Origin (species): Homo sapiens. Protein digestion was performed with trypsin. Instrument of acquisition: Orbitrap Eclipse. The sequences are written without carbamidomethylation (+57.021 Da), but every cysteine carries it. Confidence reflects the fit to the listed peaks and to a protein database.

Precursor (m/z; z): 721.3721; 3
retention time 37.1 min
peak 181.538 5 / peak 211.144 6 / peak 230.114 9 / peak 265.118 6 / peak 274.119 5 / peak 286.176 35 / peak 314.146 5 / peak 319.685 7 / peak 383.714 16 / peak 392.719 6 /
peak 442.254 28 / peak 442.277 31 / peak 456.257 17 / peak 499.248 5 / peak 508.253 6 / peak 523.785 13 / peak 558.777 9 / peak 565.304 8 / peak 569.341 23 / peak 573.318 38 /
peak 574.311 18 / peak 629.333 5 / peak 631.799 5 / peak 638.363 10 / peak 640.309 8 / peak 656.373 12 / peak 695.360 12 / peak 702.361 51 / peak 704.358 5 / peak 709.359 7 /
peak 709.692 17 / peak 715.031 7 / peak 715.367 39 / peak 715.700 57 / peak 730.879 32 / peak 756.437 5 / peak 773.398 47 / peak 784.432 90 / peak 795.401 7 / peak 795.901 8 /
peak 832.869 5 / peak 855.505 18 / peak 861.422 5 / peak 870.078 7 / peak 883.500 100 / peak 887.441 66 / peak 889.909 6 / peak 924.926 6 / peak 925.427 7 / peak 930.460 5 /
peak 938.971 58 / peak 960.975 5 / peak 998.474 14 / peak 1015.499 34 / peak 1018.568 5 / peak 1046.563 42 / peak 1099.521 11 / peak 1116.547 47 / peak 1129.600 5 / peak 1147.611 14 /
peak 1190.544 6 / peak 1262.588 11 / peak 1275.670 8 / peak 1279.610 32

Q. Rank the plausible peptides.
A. RIADISQVYTQNAEMRPLG
Certainty: near certain, 99%

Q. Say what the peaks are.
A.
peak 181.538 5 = n/a / peak 211.144 6 = int(PL) / peak 230.114 9 = int(TQ) / peak 265.118 6 = int(YT) / peak 274.119 5 = n/a / peak 286.176 35 = y(3) / peak 314.146 5 = int(QNA) / peak 319.685 7 = b(6)-H2O^2 / peak 383.714 16 = b(7)-H2O^2 / peak 392.719 6 = b(7)^2 /
peak 442.254 28 = b(8)^2 / peak 442.277 31 = y(4) / peak 456.257 17 = b(4) / peak 499.248 5 = y(9)-H2O^2 / peak 508.253 6 = y(9)^2 / peak 523.785 13 = b(9)^2 / peak 558.777 9 = y(10)^2 / peak 565.304 8 = b(10)-H2O^2 / peak 569.341 23 = b(5) / peak 573.318 38 = y(5) /
peak 574.311 18 = b(10)^2 / peak 629.333 5 = b(11)-H2O^2 / peak 631.799 5 = y(11)-NH3^2 / peak 638.363 10 = b(6)-H2O / peak 640.309 8 = y(11)^2 / peak 656.373 12 = b(6) / peak 695.360 12 = b(12)^2 / peak 702.361 51 = y(6) / peak 704.358 5 = n/a / peak 709.359 7 = n/a /
peak 709.692 17 = n/a / peak 715.031 7 = n/a / peak 715.367 39 = precursor-H2O^3 / peak 715.700 57 = precursor-NH3^3 / peak 730.879 32 = b(13)^2 / peak 756.437 5 = a(7) / peak 773.398 47 = y(7) / peak 784.432 90 = b(7) / peak 795.401 7 = b(14)^2 / peak 795.901 8 = b(14)^2+i /
peak 832.869 5 = n/a / peak 855.505 18 = a(8) / peak 861.422 5 = n/a / peak 870.078 7 = n/a / peak 883.500 100 = b(8) / peak 887.441 66 = y(8) / peak 889.909 6 = n/a / peak 924.926 6 = n/a / peak 925.427 7 = n/a / peak 930.460 5 = b(16)-NH3^2 /
peak 938.971 58 = b(16)^2 / peak 960.975 5 = n/a / peak 998.474 14 = y(9)-NH3 / peak 1015.499 34 = y(9) / peak 1018.568 5 = a(9) / peak 1046.563 42 = b(9) / peak 1099.521 11 = y(10)-NH3 / peak 1116.547 47 = y(10) / peak 1129.600 5 = b(10)-H2O / peak 1147.611 14 = b(10) /
peak 1190.544 6 = n/a / peak 1262.588 11 = y(11)-NH3 / peak 1275.670 8 = b(11) / peak 1279.610 32 = y(11)

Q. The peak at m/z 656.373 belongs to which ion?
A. What appears at m/z 656.373 is b(6), namely the first 6 residues (RIADIS), charge 1+.

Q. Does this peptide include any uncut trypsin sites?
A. Uncut after R1; total 1.

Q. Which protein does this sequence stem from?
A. Proteasome subunit alpha type-6 (PSMA6, P60900), residues 117 to 135.

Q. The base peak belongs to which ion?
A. m/z 883.500 is assigned as b(8), that is, the first 8 residues (RIADISQV), charge 1+.